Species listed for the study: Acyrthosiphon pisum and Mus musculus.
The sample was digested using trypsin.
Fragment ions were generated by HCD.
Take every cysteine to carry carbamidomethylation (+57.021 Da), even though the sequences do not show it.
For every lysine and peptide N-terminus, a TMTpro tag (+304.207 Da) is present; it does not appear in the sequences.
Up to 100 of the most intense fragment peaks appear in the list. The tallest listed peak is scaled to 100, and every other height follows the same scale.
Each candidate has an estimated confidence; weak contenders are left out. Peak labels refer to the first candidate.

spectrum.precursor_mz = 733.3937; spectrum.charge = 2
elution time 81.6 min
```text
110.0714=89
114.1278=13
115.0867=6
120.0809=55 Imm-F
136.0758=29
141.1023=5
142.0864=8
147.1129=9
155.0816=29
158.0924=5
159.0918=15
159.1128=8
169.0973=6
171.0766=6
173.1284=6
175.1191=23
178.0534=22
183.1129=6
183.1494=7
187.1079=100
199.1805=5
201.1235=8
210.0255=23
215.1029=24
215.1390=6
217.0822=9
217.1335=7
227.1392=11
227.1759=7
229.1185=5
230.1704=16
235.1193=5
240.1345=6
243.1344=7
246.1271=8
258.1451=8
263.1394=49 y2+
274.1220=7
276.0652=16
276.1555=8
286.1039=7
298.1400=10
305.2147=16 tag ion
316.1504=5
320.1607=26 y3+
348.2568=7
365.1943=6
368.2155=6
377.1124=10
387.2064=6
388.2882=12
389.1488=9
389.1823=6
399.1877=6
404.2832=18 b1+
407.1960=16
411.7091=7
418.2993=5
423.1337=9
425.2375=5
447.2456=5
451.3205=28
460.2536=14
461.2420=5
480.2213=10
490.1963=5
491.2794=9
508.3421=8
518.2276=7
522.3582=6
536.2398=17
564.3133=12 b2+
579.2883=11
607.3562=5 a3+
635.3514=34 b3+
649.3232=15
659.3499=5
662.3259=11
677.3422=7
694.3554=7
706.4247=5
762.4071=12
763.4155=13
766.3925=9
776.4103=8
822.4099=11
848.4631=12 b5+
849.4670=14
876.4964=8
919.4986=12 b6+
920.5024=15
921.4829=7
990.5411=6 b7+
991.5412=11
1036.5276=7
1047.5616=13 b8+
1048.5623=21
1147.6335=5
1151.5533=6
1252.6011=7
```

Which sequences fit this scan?
VCAVNAAGVGPF
Conf.: firm, 99%

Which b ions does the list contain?
b1, b2, b3, b5, b6, b7 and b8.